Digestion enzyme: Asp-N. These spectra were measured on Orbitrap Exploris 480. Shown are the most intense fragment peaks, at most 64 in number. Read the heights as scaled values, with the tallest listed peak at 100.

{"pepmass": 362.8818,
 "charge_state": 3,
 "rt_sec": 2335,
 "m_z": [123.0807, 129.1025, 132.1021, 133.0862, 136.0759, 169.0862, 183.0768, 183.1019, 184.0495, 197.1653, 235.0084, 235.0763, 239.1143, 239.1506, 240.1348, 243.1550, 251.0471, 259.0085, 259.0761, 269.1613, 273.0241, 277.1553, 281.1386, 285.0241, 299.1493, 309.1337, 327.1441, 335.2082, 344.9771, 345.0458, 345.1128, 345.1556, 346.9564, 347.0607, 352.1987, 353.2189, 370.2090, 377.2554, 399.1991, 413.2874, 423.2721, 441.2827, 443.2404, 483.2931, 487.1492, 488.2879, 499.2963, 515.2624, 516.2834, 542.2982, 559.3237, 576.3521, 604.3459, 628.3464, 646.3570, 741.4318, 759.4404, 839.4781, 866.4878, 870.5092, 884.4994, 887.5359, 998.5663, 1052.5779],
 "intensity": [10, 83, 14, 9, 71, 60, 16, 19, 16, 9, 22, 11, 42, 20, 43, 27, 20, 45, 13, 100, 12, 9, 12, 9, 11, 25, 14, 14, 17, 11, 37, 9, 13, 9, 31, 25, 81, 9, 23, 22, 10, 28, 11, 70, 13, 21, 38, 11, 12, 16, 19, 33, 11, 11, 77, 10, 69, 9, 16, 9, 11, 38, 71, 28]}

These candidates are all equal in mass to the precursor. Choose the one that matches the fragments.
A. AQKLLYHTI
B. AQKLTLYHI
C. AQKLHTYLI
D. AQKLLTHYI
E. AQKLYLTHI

Answer: E

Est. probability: 0.99
Fragment matches:
132.1021: y1
136.0759: imm. Y
183.0768: b2-NH3
239.1143: int(TH)
269.1613: y2
277.1553: int(LY)
352.1987: y3-H2O
370.2090: y3
413.2874: a4
423.2721: b4-H2O
441.2827: b4
483.2931: y4
499.2963: y8-H2O²⁺
515.2624: int(YLTH)
576.3521: a5
604.3459: b5
628.3464: y5-H2O
646.3570: y5
741.4318: y6-H2O
759.4404: y6
870.5092: y7-NH3
887.5359: y7
998.5663: y8-NH3